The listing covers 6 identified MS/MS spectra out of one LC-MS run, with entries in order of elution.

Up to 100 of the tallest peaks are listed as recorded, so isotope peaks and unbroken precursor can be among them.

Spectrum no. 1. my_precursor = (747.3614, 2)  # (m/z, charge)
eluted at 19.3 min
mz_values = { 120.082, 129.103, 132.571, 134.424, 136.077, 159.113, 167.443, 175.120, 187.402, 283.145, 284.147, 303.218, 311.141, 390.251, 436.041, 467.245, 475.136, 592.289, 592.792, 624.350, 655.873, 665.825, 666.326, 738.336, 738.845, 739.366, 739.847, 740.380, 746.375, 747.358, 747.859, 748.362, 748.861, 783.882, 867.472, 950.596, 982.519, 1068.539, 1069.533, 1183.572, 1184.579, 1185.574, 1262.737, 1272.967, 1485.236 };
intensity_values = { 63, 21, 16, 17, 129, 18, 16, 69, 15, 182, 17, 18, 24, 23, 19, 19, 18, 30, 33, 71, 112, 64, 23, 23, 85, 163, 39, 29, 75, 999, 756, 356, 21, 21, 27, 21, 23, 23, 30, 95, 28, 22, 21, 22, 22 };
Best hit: YFDSNKDAYSKR, probability 99%
Modifications: none | Formula: C66H96N18O22 | Explained intensity: 86% | Protein: Arf-GAP with Rho-GAP domain, ANK repeat and PH domain-containing protein 1 (ARAP1, Q96P48) | Organism: Homo sapiens
Assigned peaks: 175.120 is y_1, 303.218 is y_2, 390.251 is y_3, 624.350 is y_5, 739.366 is y_6, 867.472 is y_7, 1068.539 is y_9, 1183.572 is y_10, 592.289 is y_10++, 665.825 is y_11++, 311.141 is b_2, 283.145 is a_2, 738.845 is precursor-NH3++, 747.358 is precursor++, 120.082 is imm F, 136.077 is imm Y, 284.147 is a_2 isotope, 592.792 is y_10++ isotope, 666.326 is y_11++ isotope, 747.859 is precursor++ isotope, 748.362 is precursor++ 2nd isotope, 748.861 is precursor++ 3rd isotope, 1069.533 is y_9 isotope, 1184.579 is y_10 isotope, 1185.574 is y_10 2nd isotope

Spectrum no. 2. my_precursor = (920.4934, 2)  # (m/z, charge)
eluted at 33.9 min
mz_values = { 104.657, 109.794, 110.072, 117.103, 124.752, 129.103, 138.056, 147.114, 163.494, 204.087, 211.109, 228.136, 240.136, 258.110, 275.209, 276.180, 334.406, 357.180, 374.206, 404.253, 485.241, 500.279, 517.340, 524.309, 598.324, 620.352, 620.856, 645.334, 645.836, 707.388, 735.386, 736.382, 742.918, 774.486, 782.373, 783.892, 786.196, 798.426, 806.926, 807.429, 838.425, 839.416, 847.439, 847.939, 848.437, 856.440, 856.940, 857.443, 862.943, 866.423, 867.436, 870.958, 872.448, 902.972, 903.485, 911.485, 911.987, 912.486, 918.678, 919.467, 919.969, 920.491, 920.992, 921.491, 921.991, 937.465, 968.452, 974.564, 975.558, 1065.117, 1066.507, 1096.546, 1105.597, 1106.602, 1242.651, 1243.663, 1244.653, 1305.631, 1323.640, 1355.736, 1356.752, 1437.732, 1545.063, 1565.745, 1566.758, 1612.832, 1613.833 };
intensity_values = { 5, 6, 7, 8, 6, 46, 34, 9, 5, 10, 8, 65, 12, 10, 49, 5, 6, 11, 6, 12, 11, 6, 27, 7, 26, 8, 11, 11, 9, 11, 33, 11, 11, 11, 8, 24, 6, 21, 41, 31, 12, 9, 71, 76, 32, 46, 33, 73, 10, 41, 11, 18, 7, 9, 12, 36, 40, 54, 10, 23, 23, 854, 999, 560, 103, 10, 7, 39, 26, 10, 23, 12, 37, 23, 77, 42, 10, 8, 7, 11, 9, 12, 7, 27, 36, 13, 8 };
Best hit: VQEQLHMAEKELEKK, probability 99%
Modifications: none | Formula: C79H134N22O26S | Explained intensity: 85% | Protein: Leucine zipper transcription factor-like protein 1 (LZTFL1, Q9NQ48) | Organism: Homo sapiens
Assigned peaks: 147.114 is y_1, 275.209 is y_2, 404.253 is y_3, 517.340 is y_4, 774.486 is y_6, 974.564 is y_8, 1105.597 is y_9, 1242.651 is y_10, 1355.736 is y_11, 1612.832 is y_13, 806.926 is y_13++, 870.958 is y_14++, 228.136 is b_2, 357.180 is b_3, 485.241 is b_4, 598.324 is b_5, 735.386 is b_6, 866.423 is b_7, 937.465 is b_8, 1066.507 is b_9, 1323.640 is b_11, 847.439 is b_14++, 129.103 is y_1-H2O, 798.426 is y_13-NH3++, 211.109 is b_2-NH3, 1305.631 is b_11-H2O, 838.425 is b_14-H2O++, 707.388 is a_6, 911.485 is precursor-H2O++, 920.491 is precursor++, 258.110 is int. QE, 110.072 is imm H, 807.429 is y_13++ isotope, 847.939 is b_14++ isotope, 848.437 is b_14++ 2nd isotope, 911.987 is precursor-H2O++ isotope, 912.486 is precursor-H2O++ 2nd isotope, 920.992 is precursor++ isotope, 921.491 is precursor++ 2nd isotope, 921.991 is precursor++ 3rd isotope, 1106.602 is y_9 isotope, 1243.663 is y_10 isotope, 1613.833 is y_13 isotope

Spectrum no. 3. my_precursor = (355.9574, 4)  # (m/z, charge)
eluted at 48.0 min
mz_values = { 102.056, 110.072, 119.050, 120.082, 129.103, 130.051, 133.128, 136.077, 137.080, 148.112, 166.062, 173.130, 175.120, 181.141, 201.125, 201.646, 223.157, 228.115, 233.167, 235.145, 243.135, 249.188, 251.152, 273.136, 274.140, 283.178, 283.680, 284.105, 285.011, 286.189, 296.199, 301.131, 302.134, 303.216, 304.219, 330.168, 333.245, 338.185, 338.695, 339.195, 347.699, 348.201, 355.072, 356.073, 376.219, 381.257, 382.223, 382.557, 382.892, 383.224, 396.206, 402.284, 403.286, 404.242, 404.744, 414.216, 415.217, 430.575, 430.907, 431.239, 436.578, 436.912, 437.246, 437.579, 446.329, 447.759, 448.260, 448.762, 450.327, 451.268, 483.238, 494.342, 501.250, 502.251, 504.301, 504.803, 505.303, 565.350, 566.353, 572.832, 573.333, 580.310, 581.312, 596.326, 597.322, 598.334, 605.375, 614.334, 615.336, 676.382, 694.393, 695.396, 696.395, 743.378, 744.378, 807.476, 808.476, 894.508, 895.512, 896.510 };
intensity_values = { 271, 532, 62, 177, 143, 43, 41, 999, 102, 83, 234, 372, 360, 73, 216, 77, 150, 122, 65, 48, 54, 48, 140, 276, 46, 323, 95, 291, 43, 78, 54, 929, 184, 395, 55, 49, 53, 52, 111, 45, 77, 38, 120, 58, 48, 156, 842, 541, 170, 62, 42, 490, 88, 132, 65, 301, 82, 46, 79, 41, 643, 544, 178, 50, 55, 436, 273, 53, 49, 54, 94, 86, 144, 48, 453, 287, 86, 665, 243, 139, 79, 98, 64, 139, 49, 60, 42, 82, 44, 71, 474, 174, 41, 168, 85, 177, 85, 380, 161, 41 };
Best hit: IYHISLEYVKR, probability 99%
Modifications: none | Formula: C67H105N17O17 | Explained intensity: 83% | Protein: mRNA (2'-O-methyladenosine-N(6)-)-methyltransferase (PCIF1, Q9H4Z3) | Organism: Homo sapiens
Assigned peaks: 175.120 is y_1, 303.216 is y_2, 402.284 is y_3, 201.646 is y_3++, 565.350 is y_4, 283.178 is y_4++, 694.393 is y_5, 347.699 is y_5++, 807.476 is y_6, 404.242 is y_6++, 894.508 is y_7, 447.759 is y_7++, 504.301 is y_8++, 572.832 is y_9++, 382.223 is y_9+++, 436.578 is y_10+++, 414.216 is b_3, 614.334 is b_5, 286.189 is y_2-NH3, 676.382 is y_5-H2O, 338.695 is y_5-H2O++, 396.206 is b_3-H2O, 596.326 is b_5-H2O, 173.130 is int. IS-CO, 201.125 is int. IS, 223.157 is int. HI-CO, 243.135 is int. LE, 251.152 is int. HI, 273.136 is int. YH-CO, 301.131 is int. YH, 330.168 is int. SLE, 338.185 is int. HIS, 451.268 is int. HISL, 501.250 is int. YHIS, 102.056 is imm E, 110.072 is imm H, 136.077 is imm Y, 137.080 is imm Y isotope, 274.140 is int. YH-CO isotope, 283.680 is y_4++ isotope, 302.134 is int. YH isotope, 304.219 is y_2 isotope, 339.195 is y_5-H2O++ isotope, 348.201 is y_5++ isotope, 382.557 is y_9+++ isotope, 382.892 is y_9+++ 2nd isotope, 383.224 is y_9+++ 3rd isotope, 403.286 is y_3 isotope, 404.744 is y_6++ isotope, 415.217 is b_3 isotope, 436.912 is y_10+++ isotope, 437.246 is y_10+++ 2nd isotope, 437.579 is y_10+++ 3rd isotope, 448.260 is y_7++ isotope, 448.762 is y_7++ 2nd isotope, 502.251 is int. YHIS isotope, 504.803 is y_8++ isotope, 505.303 is y_8++ 2nd isotope, 566.353 is y_4 isotope, 573.333 is y_9++ isotope, 615.336 is b_5 isotope, 695.396 is y_5 isotope, 696.395 is y_5 2nd isotope, 808.476 is y_6 isotope, 895.512 is y_7 isotope, 896.510 is y_7 2nd isotope

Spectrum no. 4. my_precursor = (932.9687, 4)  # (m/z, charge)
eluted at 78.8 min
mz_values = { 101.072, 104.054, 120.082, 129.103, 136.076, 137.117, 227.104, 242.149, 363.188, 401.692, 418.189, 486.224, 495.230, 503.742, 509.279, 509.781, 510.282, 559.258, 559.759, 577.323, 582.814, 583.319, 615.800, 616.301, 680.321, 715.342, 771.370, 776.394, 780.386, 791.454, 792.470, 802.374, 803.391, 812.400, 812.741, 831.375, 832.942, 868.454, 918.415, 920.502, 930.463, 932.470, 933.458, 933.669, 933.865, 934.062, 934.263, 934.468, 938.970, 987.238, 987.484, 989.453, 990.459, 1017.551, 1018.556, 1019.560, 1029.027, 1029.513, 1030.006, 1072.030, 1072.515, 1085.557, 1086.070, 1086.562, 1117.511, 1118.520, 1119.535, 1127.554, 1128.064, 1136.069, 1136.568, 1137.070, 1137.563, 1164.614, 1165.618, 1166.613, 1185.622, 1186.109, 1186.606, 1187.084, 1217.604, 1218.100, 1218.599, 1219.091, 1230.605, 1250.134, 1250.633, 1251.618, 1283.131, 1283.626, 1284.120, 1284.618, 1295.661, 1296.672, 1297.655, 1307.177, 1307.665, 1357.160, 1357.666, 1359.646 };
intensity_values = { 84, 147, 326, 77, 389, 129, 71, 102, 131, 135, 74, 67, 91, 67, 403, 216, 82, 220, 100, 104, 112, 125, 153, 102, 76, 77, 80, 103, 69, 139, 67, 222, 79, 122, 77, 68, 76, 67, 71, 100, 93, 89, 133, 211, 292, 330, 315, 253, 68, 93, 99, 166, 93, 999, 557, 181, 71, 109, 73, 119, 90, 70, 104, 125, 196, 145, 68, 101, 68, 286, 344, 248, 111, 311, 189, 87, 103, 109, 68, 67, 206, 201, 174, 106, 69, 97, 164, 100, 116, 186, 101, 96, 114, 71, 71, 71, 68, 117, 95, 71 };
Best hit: TC(cam)RPSTQSAQIESLLNNNKQYMFPETLTISEK, probability 99%
Modifications: carbamidomethylation on C2 | Formula: C159H258N44O55S2 | Explained intensity: 69% | Protein: Alpha-1,6-mannosyl-glycoprotein 2-beta-N-acetylglucosaminyltransferase (MGAT2, Q10469) | Organism: Homo sapiens
Assigned peaks: 363.188 is y_3, 577.323 is y_5, 791.454 is y_7, 920.502 is y_8, 1017.551 is y_9, 509.279 is y_9++, 1164.614 is y_10, 582.814 is y_10++, 1295.661 is y_11, 1085.557 is y_18++, 1185.622 is y_20++, 1250.134 is y_21++, 418.189 is b_3, 831.375 is b_7, 918.415 is b_8, 989.453 is b_9, 495.230 is b_9++, 1117.511 is b_10, 559.258 is b_10++, 1230.605 is b_11, 615.800 is b_11++, 1359.646 is b_12, 680.321 is b_12++, 780.386 is b_14++, 1072.030 is b_19++, 1136.069 is b_20++, 1217.604 is b_21++, 1283.131 is b_22++, 129.103 is y_1-H2O, 1297.655 is y_22-H2O++, 486.224 is b_9-H2O++, 771.370 is b_14-H2O++, 1127.554 is b_20-NH3++, 803.391 is a_7, 227.104 is int. PE, 242.149 is int. QI, 101.072 is imm Q, 104.054 is imm M, 120.082 is imm F, 136.076 is imm Y, 509.781 is y_9++ isotope, 510.282 is y_9++ 2nd isotope, 559.759 is b_10++ isotope, 583.319 is y_10++ isotope, 616.301 is b_11++ isotope, 990.459 is b_9 isotope, 1018.556 is y_9 isotope, 1019.560 is y_9 2nd isotope, 1118.520 is b_10 isotope, 1128.064 is b_20-NH3++ isotope, 1136.568 is b_20++ isotope, 1137.070 is b_20++ 2nd isotope, 1137.563 is b_20++ 3rd isotope, 1165.618 is y_10 isotope, 1166.613 is y_10 2nd isotope, 1218.100 is b_21++ isotope, 1218.599 is b_21++ 2nd isotope, 1219.091 is b_21++ 3rd isotope, 1250.633 is y_21++ isotope, 1283.626 is b_22++ isotope, 1284.120 is b_22++ 2nd isotope, 1284.618 is b_22++ 3rd isotope, 1296.672 is y_11 isotope

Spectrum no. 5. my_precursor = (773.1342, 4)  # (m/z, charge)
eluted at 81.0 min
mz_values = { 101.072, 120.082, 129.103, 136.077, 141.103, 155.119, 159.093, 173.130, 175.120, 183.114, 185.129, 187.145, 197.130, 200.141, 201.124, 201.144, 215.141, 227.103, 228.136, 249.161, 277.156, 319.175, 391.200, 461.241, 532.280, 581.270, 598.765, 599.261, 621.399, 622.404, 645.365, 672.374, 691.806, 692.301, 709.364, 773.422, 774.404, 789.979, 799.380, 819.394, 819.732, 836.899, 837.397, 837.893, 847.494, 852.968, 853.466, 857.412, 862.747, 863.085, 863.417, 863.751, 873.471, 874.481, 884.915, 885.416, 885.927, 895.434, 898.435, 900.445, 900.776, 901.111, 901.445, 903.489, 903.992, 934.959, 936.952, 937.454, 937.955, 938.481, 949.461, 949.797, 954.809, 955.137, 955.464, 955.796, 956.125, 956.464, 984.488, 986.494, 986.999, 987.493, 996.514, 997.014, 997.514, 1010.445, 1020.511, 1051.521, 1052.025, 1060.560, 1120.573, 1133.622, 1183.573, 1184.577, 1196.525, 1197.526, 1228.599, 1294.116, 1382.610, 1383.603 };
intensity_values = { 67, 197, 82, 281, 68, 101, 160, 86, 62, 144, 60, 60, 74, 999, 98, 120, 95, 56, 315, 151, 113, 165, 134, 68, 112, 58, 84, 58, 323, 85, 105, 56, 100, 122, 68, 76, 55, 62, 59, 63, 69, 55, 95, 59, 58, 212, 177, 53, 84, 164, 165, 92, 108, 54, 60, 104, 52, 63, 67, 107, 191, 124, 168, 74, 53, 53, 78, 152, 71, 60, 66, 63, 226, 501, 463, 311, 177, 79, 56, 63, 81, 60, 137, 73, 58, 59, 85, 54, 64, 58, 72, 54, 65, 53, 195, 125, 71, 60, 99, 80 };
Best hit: NIYLMDTSGKVVTATLWGEDADKFDGSR, probability 99%
Modifications: none | Formula: C135H209N35O46S | Explained intensity: 61% | Protein: Replication protein A 70 kDa DNA-binding subunit (RPA1, P27694) | Organism: Homo sapiens
Assigned peaks: 175.120 is y_1, 319.175 is y_3, 581.270 is y_5, 709.364 is y_6, 895.434 is y_8, 1010.445 is y_9, 1196.525 is y_11, 598.765 is y_11++, 1382.610 is y_12, 691.806 is y_12++, 884.915 is y_16++, 862.747 is y_24+++, 900.445 is y_25+++, 954.809 is y_26+++, 228.136 is b_2, 391.200 is b_3, 938.481 is b_17-H2O++, 200.141 is a_2, 173.130 is int. VT-CO, 183.114 is int. VT-H2O, 187.145 is int. TL-CO, 197.130 is int. TL-H2O, 201.124 is int. VT, 215.141 is int. TL, 249.161 is int. IY-CO, 277.156 is int. IY, 120.082 is imm F, 136.077 is imm Y, 159.093 is imm W, 201.144 is a_2 isotope, 599.261 is y_11++ isotope, 692.301 is y_12++ isotope, 863.085 is y_24+++ isotope, 863.417 is y_24+++ 2nd isotope, 863.751 is y_24+++ 3rd isotope, 885.416 is y_16++ isotope, 900.776 is y_25+++ isotope, 901.111 is y_25+++ 2nd isotope, 901.445 is y_25+++ 3rd isotope, 955.137 is y_26+++ isotope, 955.464 is y_26+++ 2nd isotope, 955.796 is y_26+++ 3rd isotope, 1197.526 is y_11 isotope, 1383.603 is y_12 isotope

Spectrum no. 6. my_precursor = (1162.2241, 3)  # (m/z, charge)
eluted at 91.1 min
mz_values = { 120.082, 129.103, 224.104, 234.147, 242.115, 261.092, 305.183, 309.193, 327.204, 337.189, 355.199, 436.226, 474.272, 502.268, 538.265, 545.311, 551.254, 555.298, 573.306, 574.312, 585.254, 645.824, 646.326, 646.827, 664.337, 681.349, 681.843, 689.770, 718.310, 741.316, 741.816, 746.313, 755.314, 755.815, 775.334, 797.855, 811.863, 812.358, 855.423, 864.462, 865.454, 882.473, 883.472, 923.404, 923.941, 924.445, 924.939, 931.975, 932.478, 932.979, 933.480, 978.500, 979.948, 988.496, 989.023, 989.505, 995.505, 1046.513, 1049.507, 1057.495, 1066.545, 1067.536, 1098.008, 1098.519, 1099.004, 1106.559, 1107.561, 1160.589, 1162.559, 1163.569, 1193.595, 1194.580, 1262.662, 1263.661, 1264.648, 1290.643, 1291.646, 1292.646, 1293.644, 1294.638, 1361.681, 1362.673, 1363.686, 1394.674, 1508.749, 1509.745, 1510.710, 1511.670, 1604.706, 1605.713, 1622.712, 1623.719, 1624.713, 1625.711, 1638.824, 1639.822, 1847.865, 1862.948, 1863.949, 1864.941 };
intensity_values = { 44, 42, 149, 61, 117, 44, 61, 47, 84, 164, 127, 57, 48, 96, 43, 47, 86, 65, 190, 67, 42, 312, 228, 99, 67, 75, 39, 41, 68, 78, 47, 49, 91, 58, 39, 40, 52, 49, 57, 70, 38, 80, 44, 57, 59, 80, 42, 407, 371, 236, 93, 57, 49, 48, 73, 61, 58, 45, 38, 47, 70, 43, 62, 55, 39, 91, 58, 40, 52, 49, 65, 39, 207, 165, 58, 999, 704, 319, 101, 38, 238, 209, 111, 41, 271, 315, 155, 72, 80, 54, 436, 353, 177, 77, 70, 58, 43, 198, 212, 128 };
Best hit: MEEKEAGC(cam)SSETGLLPGSIFAPSGANSLLDMASK, probability 99%
Modifications: carbamidomethylation on C8 | Formula: C146H238N38O54S3 | Explained intensity: 77% | Protein: Pre-mRNA-splicing factor CWC25 homolog (CWC25, Q9NXE8) | Organism: Homo sapiens
Assigned peaks: 234.147 is y_2, 305.183 is y_3, 436.226 is y_4, 551.254 is y_5, 664.337 is y_6, 864.462 is y_8, 978.500 is y_9, 1106.559 is y_11, 1193.595 is y_12, 1290.643 is y_13, 645.824 is y_13++, 1361.681 is y_14, 681.349 is y_14++, 1508.749 is y_15, 1862.948 is y_19, 931.975 is y_19++, 261.092 is b_2, 718.310 is b_6, 775.334 is b_7, 755.314 is b_14++, 1622.712 is b_15, 811.863 is b_15++, 1098.008 is b_21++, 129.103 is y_1-H2O, 689.770 is b_13-H2O++, 746.313 is b_14-H2O++, 1604.706 is b_15-H2O, 923.404 is b_18-H2O++, 979.948 is b_19-H2O++, 224.104 is int. PGS-H2O, 242.115 is int. PGS, 355.199 is int. LPGS, 502.268 is int. PGSIF, 573.306 is int. PGSIFA, 120.082 is imm F, 574.312 is int. PGSIFA isotope, 646.326 is y_13++ isotope, 646.827 is y_13++ 2nd isotope, 755.815 is b_14++ isotope, 812.358 is b_15++ isotope, 932.478 is y_19++ isotope, 932.979 is y_19++ 2nd isotope, 933.480 is y_19++ 3rd isotope, 1098.519 is b_21++ isotope, 1107.561 is y_11 isotope, 1291.646 is y_13 isotope, 1292.646 is y_13 2nd isotope, 1293.644 is y_13 3rd isotope, 1362.673 is y_14 isotope, 1363.686 is y_14 2nd isotope, 1509.745 is y_15 isotope, 1605.713 is b_15-H2O isotope, 1623.719 is b_15 isotope, 1624.713 is b_15 2nd isotope, 1625.711 is b_15 3rd isotope, 1863.949 is y_19 isotope, 1864.941 is y_19 2nd isotope
Apparently also in the isolation window: GSSLSIHSLPSGPSSPFPTEEQPVASWALSFER, 3+, precursor 1162.25. Ions: 538.265 is y_4, 882.473 is b_9, 995.505 is y_8, 1066.545 is y_9, 1262.662 is y_11, 1638.824 is b_17

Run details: The sample analysed here came from Homo sapiens. Recorded for this sample: extract: whole proteome; method: triplex SILAC (light/medium/heavy), basic reversed-phase fractionation, Q Exactive; silac mix: light DMSO, medium lenalidomide 1 uM, heavy lenalidomide 10 uM; fraction: 20. Digestion enzyme: trypsin. Acquired with HCD fragmentation.